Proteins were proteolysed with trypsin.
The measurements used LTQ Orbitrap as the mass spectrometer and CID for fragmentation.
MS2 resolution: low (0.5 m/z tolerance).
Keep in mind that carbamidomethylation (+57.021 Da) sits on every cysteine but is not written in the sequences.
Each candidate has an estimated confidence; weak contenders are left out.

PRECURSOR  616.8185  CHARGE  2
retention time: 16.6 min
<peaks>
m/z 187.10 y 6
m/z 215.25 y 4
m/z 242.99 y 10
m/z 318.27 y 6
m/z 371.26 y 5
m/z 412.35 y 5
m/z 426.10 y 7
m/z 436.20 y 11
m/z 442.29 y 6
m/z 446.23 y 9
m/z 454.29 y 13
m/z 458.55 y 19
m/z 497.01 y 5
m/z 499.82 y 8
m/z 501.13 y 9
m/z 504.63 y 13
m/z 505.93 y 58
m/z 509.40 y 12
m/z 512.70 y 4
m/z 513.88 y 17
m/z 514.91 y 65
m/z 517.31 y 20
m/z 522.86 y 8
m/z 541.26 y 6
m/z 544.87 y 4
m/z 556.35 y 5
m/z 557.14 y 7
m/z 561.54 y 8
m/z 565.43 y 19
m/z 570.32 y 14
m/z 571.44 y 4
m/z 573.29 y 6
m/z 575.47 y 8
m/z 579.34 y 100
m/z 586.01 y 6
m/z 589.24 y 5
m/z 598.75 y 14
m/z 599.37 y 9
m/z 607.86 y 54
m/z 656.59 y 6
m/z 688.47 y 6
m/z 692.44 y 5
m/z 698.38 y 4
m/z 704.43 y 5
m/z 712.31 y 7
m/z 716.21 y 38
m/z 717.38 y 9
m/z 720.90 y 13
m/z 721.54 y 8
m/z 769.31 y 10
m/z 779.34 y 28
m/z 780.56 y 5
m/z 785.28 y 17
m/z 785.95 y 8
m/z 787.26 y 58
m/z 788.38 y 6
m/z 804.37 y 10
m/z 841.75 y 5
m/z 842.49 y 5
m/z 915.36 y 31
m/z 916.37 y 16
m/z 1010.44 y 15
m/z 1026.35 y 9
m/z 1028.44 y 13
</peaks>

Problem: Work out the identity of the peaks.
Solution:
y4: 446.23
y5: 517.31
y7: 779.34
y8: 916.37
y9(2+): 509.40
y10(2+): 544.87
y11(2+): 573.29
b7: 716.21
b8: 787.26
b9: 915.36
b10: 1028.44
b10(2+): 514.91
b11(2+): 579.34
b5-H2O: 436.20
b8-H2O: 769.31
b10-H2O: 1010.44
a5: 426.10
a6: 589.24
p-H2O(2+): 607.86
b7 isotope: 717.38
b8 isotope: 788.38

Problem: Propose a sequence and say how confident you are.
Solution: SGATHYVAKLEG
ID confidence: 99%
Close rivals: -

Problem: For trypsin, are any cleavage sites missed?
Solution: The sequence shows 1: after K9.

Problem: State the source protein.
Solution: Cell wall hydrolase/muramidase (acm2, F9URD9), residues 774 to 785.

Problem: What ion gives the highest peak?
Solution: m/z 579.34 is labelled b11(2+), which refers to the first 11 residues (SGATHYVAKLE), charge 2+.